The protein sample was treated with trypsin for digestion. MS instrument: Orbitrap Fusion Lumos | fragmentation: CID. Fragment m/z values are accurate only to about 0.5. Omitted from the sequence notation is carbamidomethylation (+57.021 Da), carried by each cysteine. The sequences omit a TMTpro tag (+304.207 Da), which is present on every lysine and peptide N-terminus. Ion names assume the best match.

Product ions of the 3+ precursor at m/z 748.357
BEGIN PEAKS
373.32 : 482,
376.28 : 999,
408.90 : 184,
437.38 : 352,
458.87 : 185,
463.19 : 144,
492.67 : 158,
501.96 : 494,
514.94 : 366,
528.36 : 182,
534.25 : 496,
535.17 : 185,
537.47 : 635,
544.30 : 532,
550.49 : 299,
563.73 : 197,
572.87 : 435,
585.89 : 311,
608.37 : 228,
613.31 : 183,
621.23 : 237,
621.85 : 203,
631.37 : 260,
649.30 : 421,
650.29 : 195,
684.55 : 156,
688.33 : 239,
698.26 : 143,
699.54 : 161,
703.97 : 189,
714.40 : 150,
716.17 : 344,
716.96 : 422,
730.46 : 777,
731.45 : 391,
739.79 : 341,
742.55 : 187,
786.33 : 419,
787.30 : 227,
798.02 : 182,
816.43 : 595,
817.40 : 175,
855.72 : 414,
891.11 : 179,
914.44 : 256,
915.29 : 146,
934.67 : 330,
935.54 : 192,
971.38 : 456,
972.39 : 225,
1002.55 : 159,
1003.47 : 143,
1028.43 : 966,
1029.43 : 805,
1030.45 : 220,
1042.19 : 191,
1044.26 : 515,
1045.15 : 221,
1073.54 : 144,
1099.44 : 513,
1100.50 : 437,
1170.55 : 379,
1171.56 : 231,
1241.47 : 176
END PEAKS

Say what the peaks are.
463.19 -> y4, 534.25 -> y5, 649.30 -> y6, 786.33 -> y7, 914.44 -> y9, 971.38 -> y10, 1028.43 -> y11, 514.94 -> y11^2, 1099.44 -> y12, 550.49 -> y12^2, 1170.55 -> y13, 585.89 -> y13^2, 1241.47 -> y14, 621.23 -> y14^2, 714.40 -> y16^2, 934.67 -> y22^2, 376.28 -> b1, 544.30 -> b3, 631.37 -> b4, 688.33 -> b5, 816.43 -> b7, 1002.55 -> b9, 1073.54 -> b10, 572.87 -> b11^2, 608.37 -> b12^2, 855.72 -> b18^2, 891.11 -> b19^2, 798.02 -> b17^2 or y19-H2O^2, 742.55 -> precursor-H2O^3, 535.17 -> y5 isotope, 650.29 -> y6 isotope, 787.30 -> y7 isotope, 817.40 -> b7 isotope, 915.29 -> y9 isotope, 972.39 -> y10 isotope, 1029.43 -> y11 isotope, 1100.50 -> y12 isotope, 1171.56 -> y13 isotope

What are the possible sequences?
APASGGAGEAAAGGGAHDACAGR - 99%

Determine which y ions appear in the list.
y4, y5, y6, y7, y9, y10, y11, y12, y13, y14, y16 and y22.

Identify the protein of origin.
Vimentin-type intermediate filament associated coiled-coil protein (Vmac, A0ABK0L2E1), residues 142 to 164.